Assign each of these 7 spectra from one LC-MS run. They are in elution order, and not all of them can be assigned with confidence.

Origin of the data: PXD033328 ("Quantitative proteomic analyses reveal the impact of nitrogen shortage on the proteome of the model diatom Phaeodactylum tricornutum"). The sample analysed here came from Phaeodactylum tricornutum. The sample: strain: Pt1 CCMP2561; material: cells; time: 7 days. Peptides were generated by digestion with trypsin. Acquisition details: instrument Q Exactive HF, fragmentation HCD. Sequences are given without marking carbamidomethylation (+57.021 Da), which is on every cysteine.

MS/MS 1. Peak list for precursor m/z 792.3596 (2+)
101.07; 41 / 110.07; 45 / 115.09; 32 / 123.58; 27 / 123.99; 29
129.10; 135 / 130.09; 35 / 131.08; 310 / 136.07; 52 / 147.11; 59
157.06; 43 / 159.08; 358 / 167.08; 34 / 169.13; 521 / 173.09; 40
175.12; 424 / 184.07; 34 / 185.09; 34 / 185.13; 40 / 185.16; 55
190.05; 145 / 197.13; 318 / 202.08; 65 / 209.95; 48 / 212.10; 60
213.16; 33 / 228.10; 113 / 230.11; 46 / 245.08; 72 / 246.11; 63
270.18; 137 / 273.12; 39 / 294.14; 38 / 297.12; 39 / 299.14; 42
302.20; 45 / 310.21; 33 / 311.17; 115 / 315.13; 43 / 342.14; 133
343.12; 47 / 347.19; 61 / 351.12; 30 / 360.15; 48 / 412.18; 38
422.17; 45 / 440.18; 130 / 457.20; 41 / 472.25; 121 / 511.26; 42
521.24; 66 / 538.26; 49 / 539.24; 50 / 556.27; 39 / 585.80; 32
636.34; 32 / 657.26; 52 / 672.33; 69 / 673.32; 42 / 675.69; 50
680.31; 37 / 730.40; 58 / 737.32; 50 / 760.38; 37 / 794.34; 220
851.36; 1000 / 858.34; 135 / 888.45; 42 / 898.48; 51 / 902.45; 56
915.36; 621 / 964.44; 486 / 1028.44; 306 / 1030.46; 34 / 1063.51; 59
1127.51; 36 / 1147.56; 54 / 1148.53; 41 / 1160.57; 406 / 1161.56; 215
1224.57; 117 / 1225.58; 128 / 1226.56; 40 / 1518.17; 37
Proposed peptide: SASNPVIGGGSGYM[+15.9949]DR (confident)
Precursor neutral mass: 1582.705 Da | Order not shown by the fragments: S1-A2, G9-S11, G12-D15
Fragment assignments: y9-CH4SO 851.36 | y9 915.36 | y10-CH4SO 964.44 | y1 175.12 | y12-CH4SO 1160.57 | b2 159.08 | a2 131.08 | y10 1028.44 | y8-CH4SO 794.34 | int. VIG 270.18 | y8 858.34 | b4-H2O 342.14 | b5-NH3 440.18 | y12 M+1 1225.58 | y12 1224.57 | int. NPV 311.17 | b3-H2O 228.10 | int. GGS 202.08 | b3 246.11 | y11-CH4SO 1063.51 | Y immonium 136.07 | y5 657.26 | y7-CH4SO 737.32 | b6-NH3 539.24 | b6-H2O 538.26 | b4 360.15 | b4-NH3 343.12 | int. SNP 299.14 | b5 457.20 | y2-NH3 273.12 | b6 556.27 | y11 1127.51 | int. GGS-H2O 184.07 | int. PVI 310.21

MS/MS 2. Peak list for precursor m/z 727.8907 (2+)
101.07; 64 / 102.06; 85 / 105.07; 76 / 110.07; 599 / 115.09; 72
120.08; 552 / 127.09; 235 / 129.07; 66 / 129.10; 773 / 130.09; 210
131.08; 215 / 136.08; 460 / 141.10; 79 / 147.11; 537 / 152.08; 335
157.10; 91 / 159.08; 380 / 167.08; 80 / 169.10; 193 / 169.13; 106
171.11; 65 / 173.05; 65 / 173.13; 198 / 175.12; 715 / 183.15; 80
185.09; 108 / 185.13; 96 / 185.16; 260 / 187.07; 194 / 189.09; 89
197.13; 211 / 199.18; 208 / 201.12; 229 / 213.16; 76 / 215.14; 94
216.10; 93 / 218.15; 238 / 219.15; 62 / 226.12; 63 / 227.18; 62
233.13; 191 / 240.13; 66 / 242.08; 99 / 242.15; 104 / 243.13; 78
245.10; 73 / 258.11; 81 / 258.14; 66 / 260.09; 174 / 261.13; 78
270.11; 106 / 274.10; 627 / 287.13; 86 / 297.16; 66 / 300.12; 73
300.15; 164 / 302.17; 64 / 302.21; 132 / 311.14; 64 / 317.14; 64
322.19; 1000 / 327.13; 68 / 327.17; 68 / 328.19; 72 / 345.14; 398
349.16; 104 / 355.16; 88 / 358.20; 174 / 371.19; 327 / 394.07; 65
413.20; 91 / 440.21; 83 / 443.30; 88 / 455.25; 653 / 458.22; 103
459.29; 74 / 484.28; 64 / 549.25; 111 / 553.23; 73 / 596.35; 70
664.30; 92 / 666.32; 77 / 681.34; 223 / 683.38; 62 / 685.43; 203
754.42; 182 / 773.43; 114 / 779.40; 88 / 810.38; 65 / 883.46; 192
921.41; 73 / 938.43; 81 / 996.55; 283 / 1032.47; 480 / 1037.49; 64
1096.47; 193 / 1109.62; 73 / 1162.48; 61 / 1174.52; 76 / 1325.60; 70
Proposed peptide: SADALLEASHQLAK as its M+1 isotope (confident)
Precursor neutral mass: 1453.767 Da (M+1 peak) | Order not shown by the fragments: S1-A2, Q11-L12
Fragment assignments: y1-H2O 129.10 | b3 274.10 | H immonium 110.07 | y1 147.11 | b4 345.14 | b2 159.08 | int. ADAL 371.19 | y9 996.55 | y2 218.15 | y2-NH3 201.12 | a2 131.08 | y1-NH3 130.09 | y8 883.46 | y7 754.42 | int. DAL 300.15 | b5 458.22 | E immonium 102.06 | b5-H2O 440.21 | int. ADA 258.11 | y4 459.29 | y10 1109.62 | y5 596.35 | b4-H2O 327.13 | a4 317.14 | Q immonium 101.07 | y6 683.38

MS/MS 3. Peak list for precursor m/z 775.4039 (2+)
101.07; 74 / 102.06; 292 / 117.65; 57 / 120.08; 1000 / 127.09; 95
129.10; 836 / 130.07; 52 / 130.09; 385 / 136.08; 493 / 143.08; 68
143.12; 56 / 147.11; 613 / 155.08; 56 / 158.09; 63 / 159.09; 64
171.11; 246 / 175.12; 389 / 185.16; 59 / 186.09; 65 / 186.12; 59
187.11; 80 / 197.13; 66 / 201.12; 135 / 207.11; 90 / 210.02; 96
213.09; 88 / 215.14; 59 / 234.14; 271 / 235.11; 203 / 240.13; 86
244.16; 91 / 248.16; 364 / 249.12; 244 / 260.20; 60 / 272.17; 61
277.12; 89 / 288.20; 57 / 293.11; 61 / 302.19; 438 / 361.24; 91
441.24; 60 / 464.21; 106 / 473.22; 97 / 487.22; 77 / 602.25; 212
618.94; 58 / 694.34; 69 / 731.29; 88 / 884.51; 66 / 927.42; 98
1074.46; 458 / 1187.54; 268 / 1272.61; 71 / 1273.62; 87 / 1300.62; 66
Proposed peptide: SRQDDELTELLTK as its M+2 isotope (confident)
Precursor neutral mass: 1548.793 Da (M+2 peak) | Order not shown by the fragments: S1-D4, L7-T8
Fragment assignments: y1-H2O 129.10 | y1 147.11 | b9 1074.46 | y1-NH3 130.09 | y2 248.16 | E immonium 102.06 | b10 1187.54 | b5 602.25 | b8-H2O^2 464.21 | b8-H2O 927.42 | b8^2 473.22 | y3 361.24 | b6 731.29 | b4 487.22 | Q immonium 101.07 | b11 1300.62

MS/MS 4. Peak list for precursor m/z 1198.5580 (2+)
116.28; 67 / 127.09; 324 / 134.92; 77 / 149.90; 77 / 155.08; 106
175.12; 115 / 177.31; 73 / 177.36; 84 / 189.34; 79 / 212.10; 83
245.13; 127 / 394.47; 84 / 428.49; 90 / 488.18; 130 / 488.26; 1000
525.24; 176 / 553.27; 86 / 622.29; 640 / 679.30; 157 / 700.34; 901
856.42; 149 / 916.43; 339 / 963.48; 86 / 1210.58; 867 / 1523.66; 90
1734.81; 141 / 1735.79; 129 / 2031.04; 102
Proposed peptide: FDPFGPPGGPTDPEQGVPDGQQR as its M+1 isotope (probable)
Precursor neutral mass: 2395.101 Da (M+1 peak) | Order not shown by the fragments: F1-G5, P7-D12, P13-Q15, G16-V17, P18-D19, G20-Q22
Fragment assignments: y4 488.26 | y6 700.34 | y11 1210.58 | y18^2 916.43 | int. GP-CO 127.09 | y8 856.42 | y17 1734.81 | int. PF 245.13 | y1 175.12 | int. GP 155.08 | int. PGG 212.10

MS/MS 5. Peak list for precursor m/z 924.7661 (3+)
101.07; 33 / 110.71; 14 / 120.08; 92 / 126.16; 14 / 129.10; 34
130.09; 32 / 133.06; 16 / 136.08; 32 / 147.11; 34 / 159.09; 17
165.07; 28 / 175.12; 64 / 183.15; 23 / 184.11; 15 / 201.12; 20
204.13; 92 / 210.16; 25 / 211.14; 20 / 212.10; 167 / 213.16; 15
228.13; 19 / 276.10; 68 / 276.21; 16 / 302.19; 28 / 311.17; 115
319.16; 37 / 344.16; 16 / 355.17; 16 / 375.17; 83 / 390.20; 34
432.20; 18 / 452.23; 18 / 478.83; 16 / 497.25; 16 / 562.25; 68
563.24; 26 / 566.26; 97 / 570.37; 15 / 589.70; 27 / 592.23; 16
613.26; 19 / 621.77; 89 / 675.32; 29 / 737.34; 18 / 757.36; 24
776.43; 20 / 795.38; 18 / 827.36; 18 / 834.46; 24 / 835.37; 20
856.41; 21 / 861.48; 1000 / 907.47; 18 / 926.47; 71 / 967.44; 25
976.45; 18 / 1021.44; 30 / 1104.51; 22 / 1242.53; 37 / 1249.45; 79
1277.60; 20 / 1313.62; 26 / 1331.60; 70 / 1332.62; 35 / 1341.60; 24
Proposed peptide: M[+15.9949]QVLTSHEDGQVVPNVWCIGDAN[+0.9840]GK as its M+1 isotope (likely)
Precursor neutral mass: 2771.276 Da (M+1 peak)
Fragment assignments: b2-CH4SO 212.10 | b3-CH4SO 311.17 | y2 204.13 | b11^2 621.77 | b3 375.17 | y12 1331.60 | y6 562.25 | b2 276.10 | y3 319.16 | b11 1242.53 | y1-H2O 129.10 | y1 147.11 | y4 390.20 | Q immonium 101.07 | y1-NH3 130.09 | y9 1021.44 | y7 675.32 | a12 1313.62 | b12 1341.60 | b12-CH4SO 1277.60 | y8 835.37 | b11-NH3^2 613.26 | b7-H2O 795.38 | W immonium 159.09 | int. PNVW 497.25

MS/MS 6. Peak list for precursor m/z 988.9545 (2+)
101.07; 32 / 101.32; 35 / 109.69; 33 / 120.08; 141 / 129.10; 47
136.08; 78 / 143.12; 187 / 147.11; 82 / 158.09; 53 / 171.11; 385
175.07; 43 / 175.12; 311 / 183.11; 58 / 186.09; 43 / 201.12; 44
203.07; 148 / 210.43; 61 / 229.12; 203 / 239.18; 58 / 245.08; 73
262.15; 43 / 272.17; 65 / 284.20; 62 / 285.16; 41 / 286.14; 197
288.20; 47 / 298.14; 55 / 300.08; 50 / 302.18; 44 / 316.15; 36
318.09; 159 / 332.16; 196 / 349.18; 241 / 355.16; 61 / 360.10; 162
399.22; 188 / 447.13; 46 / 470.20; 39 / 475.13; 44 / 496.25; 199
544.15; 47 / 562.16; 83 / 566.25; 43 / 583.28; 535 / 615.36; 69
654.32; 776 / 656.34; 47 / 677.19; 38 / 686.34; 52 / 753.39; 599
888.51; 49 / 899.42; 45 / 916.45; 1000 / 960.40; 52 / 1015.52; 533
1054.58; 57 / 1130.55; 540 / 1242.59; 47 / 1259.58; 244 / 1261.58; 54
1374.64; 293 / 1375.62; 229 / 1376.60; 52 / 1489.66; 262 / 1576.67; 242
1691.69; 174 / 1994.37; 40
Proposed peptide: LGLDSDDEDVYVASFSSR as its M+2 isotope (confident)
Precursor neutral mass: 1975.894 Da (M+2 peak) | Order not shown by the fragments: L1-G2
Fragment assignments: y8 916.45 | y6 654.32 | y7 753.39 | y10 1130.55 | y5 583.28 | y9 1015.52 | b2 171.11 | y1 175.12 | y12 1374.64 | y13 1489.66 | y11 1259.58 | y14 1576.67 | y3 349.18 | int. LD 229.12 | y4 496.25 | int. GLD 286.14 | y3-NH3 332.16 | b4 399.22 | a2 143.12 | y15 1691.69 | int. DDE 360.10 | int. DSD 318.09 | int. DS 203.07 | F immonium 120.08 | Y immonium 136.08 | int. DE 245.08 | b3 284.20 | int. LDS-H2O 298.14 | y1-NH3 158.09 | b9 960.40 | int. DSD-H2O 300.08 | int. SDDE 447.13 | y8-NH3 899.42 | int. LD-CO 201.12 | int. DDED 475.13 | y2 262.15 | int. SS 175.07 | int. LDS 316.15

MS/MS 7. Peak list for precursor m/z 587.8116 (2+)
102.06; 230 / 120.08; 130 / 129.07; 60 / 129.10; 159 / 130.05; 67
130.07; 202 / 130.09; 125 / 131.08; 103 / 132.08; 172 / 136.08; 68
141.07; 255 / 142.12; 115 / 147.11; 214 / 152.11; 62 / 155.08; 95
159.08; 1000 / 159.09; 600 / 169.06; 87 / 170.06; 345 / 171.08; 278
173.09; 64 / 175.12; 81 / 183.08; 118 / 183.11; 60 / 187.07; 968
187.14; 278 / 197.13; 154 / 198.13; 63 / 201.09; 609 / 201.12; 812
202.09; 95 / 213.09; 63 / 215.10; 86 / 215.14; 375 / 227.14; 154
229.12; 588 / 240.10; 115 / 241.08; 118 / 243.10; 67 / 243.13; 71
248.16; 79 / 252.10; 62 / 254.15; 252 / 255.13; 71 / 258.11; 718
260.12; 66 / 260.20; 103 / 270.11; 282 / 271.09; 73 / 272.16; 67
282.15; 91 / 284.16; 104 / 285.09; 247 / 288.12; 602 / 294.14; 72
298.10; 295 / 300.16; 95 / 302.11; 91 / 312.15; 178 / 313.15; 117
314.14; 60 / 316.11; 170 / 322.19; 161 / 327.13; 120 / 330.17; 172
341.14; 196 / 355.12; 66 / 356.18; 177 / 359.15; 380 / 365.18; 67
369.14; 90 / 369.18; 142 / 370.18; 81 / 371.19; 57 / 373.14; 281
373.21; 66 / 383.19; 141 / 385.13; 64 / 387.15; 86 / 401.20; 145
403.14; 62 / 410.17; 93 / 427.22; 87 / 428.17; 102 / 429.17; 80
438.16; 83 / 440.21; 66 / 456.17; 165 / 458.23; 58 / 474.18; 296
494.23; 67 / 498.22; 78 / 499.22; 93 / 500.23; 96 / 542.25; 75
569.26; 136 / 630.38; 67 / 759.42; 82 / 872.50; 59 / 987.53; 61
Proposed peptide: WDLEEQILK as its M+1 isotope (probable)
Precursor neutral mass: 1173.609 Da (M+1 peak) | Order not shown by the fragments: E5-I7
Fragment assignments: W immonium 159.09 | E immonium 102.06 | y1 147.11 | y1-H2O 129.10 | y1-NH3 130.09 | y2 260.20 | b2 302.11 | y6 759.42 | y5 630.38 | y8 987.53 | y7 872.50